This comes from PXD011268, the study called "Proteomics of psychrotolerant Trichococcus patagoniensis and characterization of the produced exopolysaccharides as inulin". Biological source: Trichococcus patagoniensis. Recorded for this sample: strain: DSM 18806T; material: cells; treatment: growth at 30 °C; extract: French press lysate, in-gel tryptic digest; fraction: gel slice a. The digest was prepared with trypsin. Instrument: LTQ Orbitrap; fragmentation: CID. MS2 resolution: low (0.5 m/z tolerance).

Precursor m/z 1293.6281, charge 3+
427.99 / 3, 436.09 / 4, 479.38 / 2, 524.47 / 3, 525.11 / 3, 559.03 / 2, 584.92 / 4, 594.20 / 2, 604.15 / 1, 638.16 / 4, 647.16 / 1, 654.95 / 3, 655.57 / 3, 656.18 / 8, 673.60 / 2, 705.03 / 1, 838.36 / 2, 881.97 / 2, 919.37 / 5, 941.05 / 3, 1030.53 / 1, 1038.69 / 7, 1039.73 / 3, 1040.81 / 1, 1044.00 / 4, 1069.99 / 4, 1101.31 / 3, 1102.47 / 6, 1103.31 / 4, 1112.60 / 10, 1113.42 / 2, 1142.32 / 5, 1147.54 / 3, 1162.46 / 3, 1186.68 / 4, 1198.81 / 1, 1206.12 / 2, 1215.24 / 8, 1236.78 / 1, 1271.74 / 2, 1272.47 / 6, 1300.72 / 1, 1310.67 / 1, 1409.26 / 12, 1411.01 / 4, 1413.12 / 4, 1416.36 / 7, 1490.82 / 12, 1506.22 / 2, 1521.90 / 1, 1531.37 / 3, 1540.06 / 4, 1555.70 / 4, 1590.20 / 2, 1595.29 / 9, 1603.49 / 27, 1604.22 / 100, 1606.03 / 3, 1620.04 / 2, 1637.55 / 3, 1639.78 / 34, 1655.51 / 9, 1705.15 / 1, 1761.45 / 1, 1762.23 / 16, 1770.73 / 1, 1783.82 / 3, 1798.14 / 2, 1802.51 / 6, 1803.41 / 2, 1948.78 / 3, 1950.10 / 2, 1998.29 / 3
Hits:
* ATIANMAPEYGATC(cam)GFFPVDDEVLNYLTLTGRDEK (confidence 90%)
Mass error: +11.5 ppm
Protein match: Aconitate hydratase (C8U37_101223, A0A2T5IRD3)
Protein positions: 302-336
Organism: Trichococcus patagoniensis
Neutral mass: 3877.862 Da
Residues the ladder does not order: A1-A4, N5-A7, P8-E9, G11-F16, F17-L27, T28-K35
Assignments:
y28²⁺: 1604.22
y31²⁺: 1762.23
y26²⁺: 1490.82
y25²⁺: 1409.26
y19²⁺: 1112.60
b16: 1655.51
b7-NH3: 656.18
b11-NH3: 1102.47
y8: 919.37
b11-NH3 M+1: 1103.31
b16-H2O: 1637.55
a12: 1162.46
b11-H2O: 1101.31